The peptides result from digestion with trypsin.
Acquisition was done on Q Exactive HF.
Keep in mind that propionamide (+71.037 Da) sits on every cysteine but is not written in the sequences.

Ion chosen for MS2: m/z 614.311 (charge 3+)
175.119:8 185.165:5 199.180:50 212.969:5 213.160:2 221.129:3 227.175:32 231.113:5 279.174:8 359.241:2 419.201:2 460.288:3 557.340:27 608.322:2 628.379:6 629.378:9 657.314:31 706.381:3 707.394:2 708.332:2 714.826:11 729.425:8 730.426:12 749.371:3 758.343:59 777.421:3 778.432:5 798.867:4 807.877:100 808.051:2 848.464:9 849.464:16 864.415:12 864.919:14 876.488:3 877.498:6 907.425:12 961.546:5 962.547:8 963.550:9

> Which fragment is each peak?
{"y1 +R": 175.12, "y7": 907.43, "y10++ +SYR": 657.31, "y11++ +D": 714.83, "y12++ +S": 758.34, "y13++ +V": 807.88, "y14++ +L": 864.42, "b2 +LL": 227.18, "y3-NH3": 419.20, "y13-H2O++": 798.87, "a2": 199.18, "y14++ 13C": 864.92}

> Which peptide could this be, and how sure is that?
1. LLVSDSYRPGWMNFR (confident, 99%)
Likely co-fragmented peptide: VLAEHGVAALFTAPTAIR [z=3] - b2 213.16, y3 359.24, y4 460.29, y5 557.34, y6 628.38, y7 729.43, b8 777.42, b9 848.46, y8 876.49, b10 961.55